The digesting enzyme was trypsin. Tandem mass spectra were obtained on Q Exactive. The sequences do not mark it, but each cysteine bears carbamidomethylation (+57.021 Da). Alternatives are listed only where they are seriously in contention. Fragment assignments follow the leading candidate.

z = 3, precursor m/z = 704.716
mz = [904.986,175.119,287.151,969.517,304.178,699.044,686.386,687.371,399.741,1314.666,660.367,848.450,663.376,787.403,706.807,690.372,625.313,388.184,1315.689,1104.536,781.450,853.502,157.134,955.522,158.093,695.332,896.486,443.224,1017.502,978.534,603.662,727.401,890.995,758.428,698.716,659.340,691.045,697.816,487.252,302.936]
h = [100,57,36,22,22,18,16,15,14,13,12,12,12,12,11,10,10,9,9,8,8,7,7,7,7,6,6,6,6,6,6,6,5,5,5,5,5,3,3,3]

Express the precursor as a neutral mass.
It comes to 2111.126 Da, via (m/z − 1.00728) × 3.

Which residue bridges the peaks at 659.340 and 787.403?
The gap is 128.063, which matches glutamine (Q), residue mass 128.059.

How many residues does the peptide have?
17 residues.

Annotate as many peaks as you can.
175.119  y1
659.340  y5
787.403  y6
1017.502  y8
1104.536  y9
1314.666  y11
603.662  y15+++
304.178  b2
399.741  b6++
663.376  b11++
727.401  b12++
848.450  b14++
904.986  b15++
969.517  b16++
158.093  y1-NH3
287.151  b2-NH3
781.450  b6-NH3
896.486  b15-NH3++
698.716  prec-H2O+++
699.044  prec-NH3+++

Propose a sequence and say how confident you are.
FRPQLRPLSTEQQNLER
Match confidence: very strong, 99%